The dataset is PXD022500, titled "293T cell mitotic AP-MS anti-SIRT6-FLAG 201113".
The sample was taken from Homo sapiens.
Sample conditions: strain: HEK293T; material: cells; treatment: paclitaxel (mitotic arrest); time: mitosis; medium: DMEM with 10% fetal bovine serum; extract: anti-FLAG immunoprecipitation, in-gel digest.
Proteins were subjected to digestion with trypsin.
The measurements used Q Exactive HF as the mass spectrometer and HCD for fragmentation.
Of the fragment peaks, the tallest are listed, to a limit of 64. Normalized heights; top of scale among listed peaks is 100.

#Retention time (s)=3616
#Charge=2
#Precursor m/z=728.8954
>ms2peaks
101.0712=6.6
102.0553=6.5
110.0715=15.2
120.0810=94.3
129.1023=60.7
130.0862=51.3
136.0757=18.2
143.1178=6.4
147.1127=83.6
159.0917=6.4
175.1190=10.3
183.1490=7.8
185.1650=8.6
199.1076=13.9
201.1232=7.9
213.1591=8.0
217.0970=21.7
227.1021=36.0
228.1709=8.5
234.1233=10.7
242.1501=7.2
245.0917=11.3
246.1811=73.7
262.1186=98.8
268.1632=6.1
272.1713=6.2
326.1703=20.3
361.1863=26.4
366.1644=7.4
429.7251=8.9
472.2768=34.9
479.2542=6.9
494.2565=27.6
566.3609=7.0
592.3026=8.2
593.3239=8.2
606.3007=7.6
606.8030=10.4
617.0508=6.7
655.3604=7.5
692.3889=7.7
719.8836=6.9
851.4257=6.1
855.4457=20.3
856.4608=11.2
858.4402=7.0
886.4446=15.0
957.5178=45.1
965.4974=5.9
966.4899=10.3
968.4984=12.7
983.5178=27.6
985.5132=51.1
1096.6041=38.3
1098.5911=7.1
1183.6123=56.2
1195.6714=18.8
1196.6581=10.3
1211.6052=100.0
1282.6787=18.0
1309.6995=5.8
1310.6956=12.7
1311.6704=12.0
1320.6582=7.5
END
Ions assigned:
147.1127,y1
246.1811,y2
494.2565,y4
593.3239,y5
692.3889,y6
855.4457,y7
983.5178,y8
1096.6041,y9
1195.6714,y10
1309.6995,y11
655.3604,y11^2+
262.1186,b2
361.1863,b3
1211.6052,b10
129.1023,y1-H2O
130.0862,y1-NH3
228.1709,y2-H2O
965.4974,y8-H2O
966.4899,y8-NH3
245.0917,b2-NH3
234.1233,a2
1183.6123,a10
719.8836,prec-H2O^2+
185.1650,internal-VL-CO
213.1591,internal-VL
242.1501,internal-LQ
101.0712,immonium Q
120.0810,immonium F
136.0757,immonium Y
Matches:
- FNVLQYVVPEVK, carrying a sodium ion in place of a proton (+21.982 Da) at an undetermined site (prob. 90%)
Species: Homo sapiens
Observed mass: 1455.776 Da